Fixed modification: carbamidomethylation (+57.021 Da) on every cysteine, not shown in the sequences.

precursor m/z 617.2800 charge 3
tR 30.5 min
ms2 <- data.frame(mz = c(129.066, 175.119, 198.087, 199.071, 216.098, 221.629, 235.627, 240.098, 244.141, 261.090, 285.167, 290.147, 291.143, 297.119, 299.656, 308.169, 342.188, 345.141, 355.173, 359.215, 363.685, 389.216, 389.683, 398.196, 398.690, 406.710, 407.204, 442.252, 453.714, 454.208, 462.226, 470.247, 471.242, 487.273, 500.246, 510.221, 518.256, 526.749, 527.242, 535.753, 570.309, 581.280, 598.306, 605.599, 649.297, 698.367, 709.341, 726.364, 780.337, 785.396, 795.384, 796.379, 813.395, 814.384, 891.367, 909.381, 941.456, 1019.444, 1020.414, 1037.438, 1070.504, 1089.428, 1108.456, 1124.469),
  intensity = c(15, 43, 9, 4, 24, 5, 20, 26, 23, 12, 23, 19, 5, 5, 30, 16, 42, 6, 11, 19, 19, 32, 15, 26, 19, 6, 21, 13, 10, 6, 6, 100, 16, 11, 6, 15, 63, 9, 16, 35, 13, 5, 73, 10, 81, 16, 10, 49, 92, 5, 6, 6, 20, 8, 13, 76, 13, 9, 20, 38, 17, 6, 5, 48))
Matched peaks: 175.119 [y1 +R], 290.147 [y2 +D], 389.216 [y3 +V], 518.256 [y4 +E], 649.297 [y5 +M], 780.337 [y6 +M], 909.381 [y7 +E], 1037.438 [y8 +Q], 1124.469 [y9 +S], 285.167 [b3 +RGA], 342.188 [b4 +G], 470.247 [b5 +Q], 235.627 [b5++], 598.306 [b6 +Q], 299.656 [b6++], 726.364 [b7 +Q], 363.685 [b7++], 813.395 [b8 +S], 407.204 [b8++], 941.456 [b9 +Q], 1070.504 [b10 +E], 535.753 [b10++], 500.246 [y4-H2O], 891.367 [y7-H2O], 1020.414 [y8-NH3], 510.221 [y8-H2O++], 581.280 [b6-NH3], 291.143 [b6-NH3++], 709.341 [b7-NH3], 355.173 [b7-NH3++], 795.384 [b8-H2O], 398.196 [b8-H2O++], 398.690 [b8-NH3++], 462.226 [b9-H2O++], 526.749 [b10-H2O++], 527.242 [b10-NH3++], 442.252 [a5], 570.309 [a6], 698.367 [a7], 785.396 [a8], 129.066 [internal-GA], 198.087 [internal-QS-H2O], 216.098 [internal-QS], 261.090 [internal-EM], 345.141 [internal-SQE]
Sequence: RGAGQQQSQEMMEVDR
Probability: 99%
Matched intensity: 86%
Neutral mass: 1848.818 Da
Residues the ladder does not order: R1-A3

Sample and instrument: Origin (species): Homo sapiens. Spectra were acquired by HCD fragmentation.